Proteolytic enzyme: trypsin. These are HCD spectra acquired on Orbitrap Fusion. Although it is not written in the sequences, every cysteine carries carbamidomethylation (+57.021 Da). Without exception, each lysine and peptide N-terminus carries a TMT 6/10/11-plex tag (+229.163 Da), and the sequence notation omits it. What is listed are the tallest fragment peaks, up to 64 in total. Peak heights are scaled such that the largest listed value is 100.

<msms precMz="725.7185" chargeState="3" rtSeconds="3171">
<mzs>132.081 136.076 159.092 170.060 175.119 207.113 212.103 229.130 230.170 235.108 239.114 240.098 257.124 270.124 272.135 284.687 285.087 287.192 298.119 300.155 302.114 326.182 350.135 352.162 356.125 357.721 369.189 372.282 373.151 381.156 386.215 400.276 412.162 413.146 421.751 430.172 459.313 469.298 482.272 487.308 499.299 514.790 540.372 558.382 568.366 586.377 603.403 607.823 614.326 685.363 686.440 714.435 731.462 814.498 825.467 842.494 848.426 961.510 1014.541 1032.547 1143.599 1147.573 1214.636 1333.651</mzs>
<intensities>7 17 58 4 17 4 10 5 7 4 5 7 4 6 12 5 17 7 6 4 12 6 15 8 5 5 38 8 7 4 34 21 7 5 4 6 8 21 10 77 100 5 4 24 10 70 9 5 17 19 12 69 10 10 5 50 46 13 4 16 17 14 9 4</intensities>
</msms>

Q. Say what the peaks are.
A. y1 175.119, y3 386.215, y4 499.299, y5 614.326, y6 685.363, y7 848.426, y8 961.510, y9 1032.547, y10 1147.573, y11 1333.651, b1 287.192, b2 400.276, b3 487.308, b4 586.377, b5 714.435, b6 842.494, b8 1143.599, b9 1214.636, y2-NH3 272.135, y3-NH3 369.189, y4-NH3 482.272, y9-H2O 1014.541, b3-H2O 469.298, b4-H2O 568.366, b6-NH3 825.467, a2 372.282, a3 459.313, a4 558.382, a5 686.440, a6 814.498, YA-CO internal 207.113, PN internal 212.103, QQ-CO internal 229.130, YA internal 235.108, QQ internal 257.124, DAI internal 300.155, WD internal 302.114, YAD internal 350.135, WDA internal 373.151, QWD internal 430.172, Y immonium 136.076, W immonium 159.092, tag ion 230.170

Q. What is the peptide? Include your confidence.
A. GLSVQQWDAIYADLPNR [almost certain]

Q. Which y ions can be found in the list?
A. y1, y3, y4, y5, y6, y7, y8, y9, y10 and y11.

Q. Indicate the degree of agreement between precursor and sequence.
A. The deviation from the calculated m/z of 725.7180 is +0.6 ppm.

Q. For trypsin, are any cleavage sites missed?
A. Zero.